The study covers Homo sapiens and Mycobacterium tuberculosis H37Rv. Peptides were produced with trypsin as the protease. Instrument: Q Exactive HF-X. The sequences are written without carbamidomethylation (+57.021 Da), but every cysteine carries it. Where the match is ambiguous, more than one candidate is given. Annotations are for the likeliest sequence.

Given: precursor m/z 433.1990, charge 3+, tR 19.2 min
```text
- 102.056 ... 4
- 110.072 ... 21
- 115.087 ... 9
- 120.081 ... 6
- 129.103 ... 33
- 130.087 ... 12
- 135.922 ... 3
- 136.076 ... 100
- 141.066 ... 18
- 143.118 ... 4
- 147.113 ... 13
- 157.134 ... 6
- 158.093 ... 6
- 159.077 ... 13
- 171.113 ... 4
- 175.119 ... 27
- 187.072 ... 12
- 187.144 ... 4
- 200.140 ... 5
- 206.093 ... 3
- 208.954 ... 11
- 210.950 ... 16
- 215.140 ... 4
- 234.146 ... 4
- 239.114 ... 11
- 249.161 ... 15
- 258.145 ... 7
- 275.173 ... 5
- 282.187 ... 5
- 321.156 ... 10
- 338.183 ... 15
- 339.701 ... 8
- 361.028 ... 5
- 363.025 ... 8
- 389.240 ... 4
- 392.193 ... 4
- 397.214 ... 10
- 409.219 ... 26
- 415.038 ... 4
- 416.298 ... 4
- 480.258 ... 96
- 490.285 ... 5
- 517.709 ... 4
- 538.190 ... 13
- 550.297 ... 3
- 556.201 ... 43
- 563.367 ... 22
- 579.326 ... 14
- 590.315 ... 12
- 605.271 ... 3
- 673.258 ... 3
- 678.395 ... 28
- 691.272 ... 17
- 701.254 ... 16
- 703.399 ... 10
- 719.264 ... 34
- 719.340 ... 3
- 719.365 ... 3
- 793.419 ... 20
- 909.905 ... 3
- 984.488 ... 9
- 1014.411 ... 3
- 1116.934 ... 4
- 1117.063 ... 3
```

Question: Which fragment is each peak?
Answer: 175.119 (y1); 338.183 (y2); 409.219 (y3); 480.258 (y4); 579.326 (y5); 239.114 (b2); 556.201 (b5); 719.264 (b6); 158.093 (y1-NH3); 321.156 (y2-NH3); 392.193 (y3-NH3); 538.190 (b5-H2O); 701.254 (b6-H2O); 691.272 (a6); 143.118 (internal VA-CO); 171.113 (internal VA); 110.072 (H immonium); 136.076 (Y immonium)

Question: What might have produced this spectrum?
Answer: HTDSDYVAAYR
Estimated probability: 99%

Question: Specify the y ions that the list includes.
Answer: y1, y2, y3, y4 and y5.

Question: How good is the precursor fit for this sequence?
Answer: The calculated m/z is 433.1984, so the error is +1.3 ppm.

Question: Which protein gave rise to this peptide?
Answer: ESX-3 secretion system protein EccE3 (eccE3, P9WJE5, Mycobacterium tuberculosis), residues 203 to 213.

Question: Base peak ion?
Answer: m/z 136.076 is labelled Y immonium, which refers to the immonium ion of tyrosine.